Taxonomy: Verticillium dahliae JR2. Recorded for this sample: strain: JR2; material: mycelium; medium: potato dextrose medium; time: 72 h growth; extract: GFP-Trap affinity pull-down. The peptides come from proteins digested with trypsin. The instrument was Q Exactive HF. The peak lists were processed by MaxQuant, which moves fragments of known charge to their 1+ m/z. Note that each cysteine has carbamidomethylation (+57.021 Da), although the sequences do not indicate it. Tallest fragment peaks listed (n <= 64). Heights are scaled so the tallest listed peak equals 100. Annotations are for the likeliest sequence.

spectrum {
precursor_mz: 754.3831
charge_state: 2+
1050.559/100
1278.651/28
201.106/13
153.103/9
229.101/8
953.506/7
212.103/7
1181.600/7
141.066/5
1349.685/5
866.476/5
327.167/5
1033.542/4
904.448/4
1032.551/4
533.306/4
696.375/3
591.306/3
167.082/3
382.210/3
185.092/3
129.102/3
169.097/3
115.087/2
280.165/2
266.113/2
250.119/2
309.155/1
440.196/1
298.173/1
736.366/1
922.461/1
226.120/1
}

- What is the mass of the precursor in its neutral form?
  That works out to 1506.752 Da: (m/z − 1.00728) × 2.

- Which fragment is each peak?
  y(5) 533.306
y(6) +Y 696.375
y(8) +IG 866.476
y(9) +S 953.506
y(10) +P 1050.559
y(11) +M 1181.600
y(11)²⁺ 591.306
y(12) +P 1278.651
y(13) +A 1349.685
b(4) 327.167
y(1)-H2O 129.102
y(7)-NH3 736.366
y(10)-H2O 1032.551
y(10)-NH3 1033.542
b(2)-H2O 141.066
b(3)-H2O 212.103
b(4)-H2O 309.155
b(5)-H2O 440.196
internal PS-H2O 167.082
internal AP 169.097
internal PS 185.092
internal PM-CO 201.106
internal PM 229.101

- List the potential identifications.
  GTAPMPSIGYGSNKK - 0.99

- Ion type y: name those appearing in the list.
  y5, y6, y8, y9, y10, y11, y12 and y13.

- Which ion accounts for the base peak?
  You are looking at y(10) at m/z 1050.559, which corresponds to the last 10 residues (PSIGYGSNKK), charge 1+.